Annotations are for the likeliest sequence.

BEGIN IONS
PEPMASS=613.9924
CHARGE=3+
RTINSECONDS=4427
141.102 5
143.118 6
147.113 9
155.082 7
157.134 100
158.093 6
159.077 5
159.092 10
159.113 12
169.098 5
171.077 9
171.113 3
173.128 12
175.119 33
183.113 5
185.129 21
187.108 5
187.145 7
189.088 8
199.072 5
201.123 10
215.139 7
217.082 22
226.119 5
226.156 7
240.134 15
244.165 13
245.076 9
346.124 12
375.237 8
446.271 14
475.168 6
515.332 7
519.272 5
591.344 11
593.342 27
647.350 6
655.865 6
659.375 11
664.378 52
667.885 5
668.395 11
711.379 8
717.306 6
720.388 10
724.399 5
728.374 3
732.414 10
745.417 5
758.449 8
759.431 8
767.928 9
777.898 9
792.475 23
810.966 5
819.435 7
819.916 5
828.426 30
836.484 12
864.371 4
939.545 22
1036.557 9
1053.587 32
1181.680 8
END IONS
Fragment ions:
* 157.134 = a(2)
* 158.093 = y(1)-NH3
* 159.077 = int AS
* 173.128 = int SL-CO
* 175.119 = y(1)
* 183.113 = int SL-H2O
* 185.129 = b(2)
* 187.145 = int IT-CO
* 189.088 = int TD-CO
* 199.072 = int TD-H2O
* 201.123 = int SL
* 215.139 = int IT
* 217.082 = int TD
* 245.076 = int DE
* 346.124 = int TDE
* 375.237 = y(3)
* 446.271 = y(4)
* 475.168 = int TDEE
* 591.344 = y(10)++
* 593.342 = y(5)
* 647.350 = y(6)-NH3
* 655.865 = y(11)++
* 664.378 = y(6)
* 711.379 = y(12)-H2O++
* 720.388 = y(12)++
* 777.898 = y(13)++
* 792.475 = y(7)
* 819.916 = y(14)-NH3++
* 828.426 = y(14)++
* 939.545 = y(8)
* 1036.557 = y(9)-NH3
* 1053.587 = y(9)
* 1181.680 = y(10)
Proposed peptide: AITDEEKNFKAFASLR
Conf.: 0.99
Next best: none close
Mods: none
Calculated mass: 1838.9527 Da
Precursor error: +1.5 ppm
Share of listed intensity explained: 71%
Protein: 60S ribosomal protein L13 (RPL13, F6ZX61)
Precursor neutral mass: 1838.955 Da

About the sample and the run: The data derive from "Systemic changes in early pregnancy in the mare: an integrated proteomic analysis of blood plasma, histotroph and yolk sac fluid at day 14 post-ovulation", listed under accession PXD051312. Taxon: Equus caballus. The sample was digested using trypsin. Fragmentation mode: HCD.